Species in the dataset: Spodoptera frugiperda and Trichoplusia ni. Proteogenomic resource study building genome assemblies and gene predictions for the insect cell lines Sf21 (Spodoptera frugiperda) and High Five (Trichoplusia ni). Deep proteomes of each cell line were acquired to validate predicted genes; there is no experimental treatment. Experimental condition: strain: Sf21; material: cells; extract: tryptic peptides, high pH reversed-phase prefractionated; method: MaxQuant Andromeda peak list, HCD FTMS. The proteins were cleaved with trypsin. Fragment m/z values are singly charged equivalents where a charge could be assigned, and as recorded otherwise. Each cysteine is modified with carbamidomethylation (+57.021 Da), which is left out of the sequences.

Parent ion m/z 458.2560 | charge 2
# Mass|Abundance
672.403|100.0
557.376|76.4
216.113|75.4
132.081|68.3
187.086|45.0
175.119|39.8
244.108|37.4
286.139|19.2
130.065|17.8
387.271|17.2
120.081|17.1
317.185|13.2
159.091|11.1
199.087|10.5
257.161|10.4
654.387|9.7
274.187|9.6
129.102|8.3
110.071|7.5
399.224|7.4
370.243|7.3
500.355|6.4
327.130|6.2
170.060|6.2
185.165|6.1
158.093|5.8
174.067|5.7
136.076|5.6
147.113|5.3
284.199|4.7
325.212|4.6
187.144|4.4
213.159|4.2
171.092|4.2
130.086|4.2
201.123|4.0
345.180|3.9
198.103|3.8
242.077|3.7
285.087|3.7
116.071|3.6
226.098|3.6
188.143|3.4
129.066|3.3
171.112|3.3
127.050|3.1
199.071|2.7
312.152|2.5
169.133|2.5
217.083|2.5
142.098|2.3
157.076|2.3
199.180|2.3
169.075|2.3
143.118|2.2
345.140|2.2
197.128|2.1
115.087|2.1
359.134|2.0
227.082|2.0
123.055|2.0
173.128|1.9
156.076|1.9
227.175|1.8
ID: GWDGLLVR
Match probability: 99%
Modifications: none | Theoretical neutral mass: 914.4974 Da | Explained intensity: 60% | Backbone bonds with an ion: 6 of 7 | Precursor neutral mass: 914.497 Da
Peak labels: 175.12 (y1), 274.19 (y2), 387.27 (y3), 500.36 (y4), 557.38 (y5), 672.40 (y6), 244.11 (b2), 359.13 (b3), 158.09 (y1-NH3), 257.16 (y2-NH3), 370.24 (y3-NH3), 654.39 (y6-H2O), 226.10 (b2-H2O), 216.11 (a2), 143.12 (GL-CO internal), 171.11 (GL internal), 185.17 (LV-CO internal), 199.18 (LL-CO internal), 213.16 (LV internal), 227.18 (LL internal), 286.14 (DGL internal), 399.22 (DGLL internal), 159.09 (Imm-W)